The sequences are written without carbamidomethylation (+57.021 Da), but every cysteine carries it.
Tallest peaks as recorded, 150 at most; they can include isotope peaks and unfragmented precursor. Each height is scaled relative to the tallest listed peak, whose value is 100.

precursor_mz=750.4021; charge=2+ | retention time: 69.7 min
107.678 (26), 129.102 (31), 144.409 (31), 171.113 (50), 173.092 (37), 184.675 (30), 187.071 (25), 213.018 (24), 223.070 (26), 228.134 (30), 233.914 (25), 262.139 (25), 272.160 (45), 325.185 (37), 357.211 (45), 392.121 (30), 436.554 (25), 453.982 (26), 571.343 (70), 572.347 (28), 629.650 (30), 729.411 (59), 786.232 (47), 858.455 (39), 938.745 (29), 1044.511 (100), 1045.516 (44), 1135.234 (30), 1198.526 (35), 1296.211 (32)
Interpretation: VATALGEEASPLVDK
Estimated probability: 0.99
Chemical formula: C65H110N16O24 | Theoretical neutral mass: 1498.7879 Da | Intensity explained: 57% | Bonds covered: 7 of 14 | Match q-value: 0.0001 | From protein: Apolipoprotein A-II (apoa2, A0A671WM58) | Residues: 123-137 | Precursor neutral mass: 1498.790 Da | Residues whose order the peaks leave open: V1-A2, A4-L5, G6-E7, A9-S10, P11-V13, D14-K15
Assigned peaks:
- y1-H2O, 129.102
- b2, 171.113
- int. AT, 173.092
- int. GE, 187.071
- y2, 262.139
- b3, 272.160
- b4-H2O, 325.185
- int. ATAL, 357.211
- y5, 571.343
- y5 M+1, 572.347
- y7, 729.411
- y8, 858.455
- y10, 1044.511
- y10 M+1, 1045.516

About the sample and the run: The sample was obtained from Sparus aurata. Sample conditions: material: liver; trial: overcrowding; time: 54 days. For digestion, trypsin was used. Spectra from Q Exactive.